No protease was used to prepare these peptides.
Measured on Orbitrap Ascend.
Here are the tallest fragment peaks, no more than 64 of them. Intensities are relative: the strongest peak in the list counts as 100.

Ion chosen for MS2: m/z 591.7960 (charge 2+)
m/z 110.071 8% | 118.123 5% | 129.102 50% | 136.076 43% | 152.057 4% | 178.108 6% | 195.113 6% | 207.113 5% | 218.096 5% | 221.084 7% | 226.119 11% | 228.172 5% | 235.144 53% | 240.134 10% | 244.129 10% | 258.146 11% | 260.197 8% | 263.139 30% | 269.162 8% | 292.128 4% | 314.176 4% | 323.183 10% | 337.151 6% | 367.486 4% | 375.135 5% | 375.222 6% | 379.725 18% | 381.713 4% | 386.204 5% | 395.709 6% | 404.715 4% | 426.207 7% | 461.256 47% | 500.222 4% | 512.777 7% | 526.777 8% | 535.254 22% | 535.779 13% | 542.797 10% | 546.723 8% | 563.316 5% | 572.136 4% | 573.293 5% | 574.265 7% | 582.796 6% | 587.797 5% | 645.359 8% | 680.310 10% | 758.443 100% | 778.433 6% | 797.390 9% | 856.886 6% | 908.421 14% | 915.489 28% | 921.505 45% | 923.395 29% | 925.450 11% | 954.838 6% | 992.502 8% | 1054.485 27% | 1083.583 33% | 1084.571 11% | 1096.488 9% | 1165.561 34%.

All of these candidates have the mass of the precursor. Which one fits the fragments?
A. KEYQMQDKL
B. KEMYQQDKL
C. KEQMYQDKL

C, peptide KEQMYQDKL. Per candidate, the matched b and y ions number 7 for A, 7 for B and 9 for C.

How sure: 0.99
Peak labels: Imm-Y at 136.076; b7 at 923.395; y8 at 1054.485; int YQDK at 535.254; y7-NH3 at 908.421; y7 at 925.450; b2 at 258.146; b2-H2O at 240.134; b5 at 680.310; y6 at 797.390; y2 at 260.197; precursor-H2O++ at 582.796; y3 at 375.222; b3 at 386.204; b4-NH3 at 500.222
Apparently also in the isolation window: VYYPVRHHL, 2+, precursor 592.32. Ions: b2 at 263.139; y2 at 269.162; y6 at 758.443; b7 at 915.489; y7 at 921.505; y8 at 1084.571